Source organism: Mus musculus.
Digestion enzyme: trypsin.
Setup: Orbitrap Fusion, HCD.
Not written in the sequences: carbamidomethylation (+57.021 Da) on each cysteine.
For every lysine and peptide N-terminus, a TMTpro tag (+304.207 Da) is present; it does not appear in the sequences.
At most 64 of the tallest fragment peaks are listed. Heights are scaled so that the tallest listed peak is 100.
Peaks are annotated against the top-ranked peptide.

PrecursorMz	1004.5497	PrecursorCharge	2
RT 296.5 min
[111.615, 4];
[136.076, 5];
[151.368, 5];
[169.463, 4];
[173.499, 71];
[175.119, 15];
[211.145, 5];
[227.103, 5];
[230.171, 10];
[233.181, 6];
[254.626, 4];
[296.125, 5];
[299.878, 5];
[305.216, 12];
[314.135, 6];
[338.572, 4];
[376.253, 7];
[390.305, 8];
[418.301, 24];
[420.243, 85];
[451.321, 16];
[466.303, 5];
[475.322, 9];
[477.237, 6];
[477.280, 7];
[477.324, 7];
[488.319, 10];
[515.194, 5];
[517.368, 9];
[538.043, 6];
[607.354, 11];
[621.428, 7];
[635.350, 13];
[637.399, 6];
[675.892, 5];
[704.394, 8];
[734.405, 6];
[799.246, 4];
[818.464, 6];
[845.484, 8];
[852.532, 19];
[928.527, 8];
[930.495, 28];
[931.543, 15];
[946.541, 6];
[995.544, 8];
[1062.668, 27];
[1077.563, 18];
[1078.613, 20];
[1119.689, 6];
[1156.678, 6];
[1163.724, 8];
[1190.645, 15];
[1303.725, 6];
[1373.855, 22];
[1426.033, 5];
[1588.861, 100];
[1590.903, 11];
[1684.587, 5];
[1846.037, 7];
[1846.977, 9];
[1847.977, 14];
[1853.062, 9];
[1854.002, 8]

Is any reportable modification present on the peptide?
The answer is no.

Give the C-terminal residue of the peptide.
Arginine [R].

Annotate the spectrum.
175.119 = y1 +R, 488.319 = y4 +LSI, 704.394 = y6 +SE, 930.495 = y8 +PE, 1077.563 = y9 +F, 1190.645 = y10 +L, 1303.725 = y11 +L, 1588.861 = y14 +PTS, 420.243 = b1 +D, 818.464 = b5, 931.543 = b6 +L, 1078.613 = b7 +F, 995.544 = precursor-H2O 2+, 227.103 = PE internal, 296.125 = PES-H2O internal, 314.135 = PES internal, 305.216 = whole tag

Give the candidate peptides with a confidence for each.
DPTSLLFPESELSIR
P(correct): 0.99